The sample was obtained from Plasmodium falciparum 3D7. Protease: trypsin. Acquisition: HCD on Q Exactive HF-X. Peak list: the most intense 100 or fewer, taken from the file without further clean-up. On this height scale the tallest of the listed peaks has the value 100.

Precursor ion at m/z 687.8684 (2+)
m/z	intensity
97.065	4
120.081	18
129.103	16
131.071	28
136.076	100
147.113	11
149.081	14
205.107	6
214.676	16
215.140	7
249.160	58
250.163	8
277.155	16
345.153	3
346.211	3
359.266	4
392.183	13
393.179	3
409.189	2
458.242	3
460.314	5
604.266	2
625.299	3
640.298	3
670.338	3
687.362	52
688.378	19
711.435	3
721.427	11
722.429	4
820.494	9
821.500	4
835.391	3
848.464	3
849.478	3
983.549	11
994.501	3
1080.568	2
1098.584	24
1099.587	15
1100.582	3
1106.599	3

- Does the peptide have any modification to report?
  No, there is none to report.

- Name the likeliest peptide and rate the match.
  YLDYVNFTIVK
Confidence: almost certain, 99%

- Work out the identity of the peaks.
  imm. F (120.081), y1-H2O (129.103), imm. Y (136.076), y1 (147.113), int. TI (215.140), a2 (249.160), a2 M+1 (250.163), b2 (277.155), y3 (359.266), b3 (392.183), y4 (460.314), y6 (721.427), y6 M+1 (722.429), y7 (820.494), y7 M+1 (821.500), y8 (983.549), y9-H2O (1080.568), y9 (1098.584), y9 M+1 (1099.587), y9 M+2 (1100.582)

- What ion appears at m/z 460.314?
  Peak m/z 460.314 -> y4: the last 4 residues (TIVK), charge 1+.

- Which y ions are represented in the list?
  y1, y3, y4, y6, y7, y8 and y9.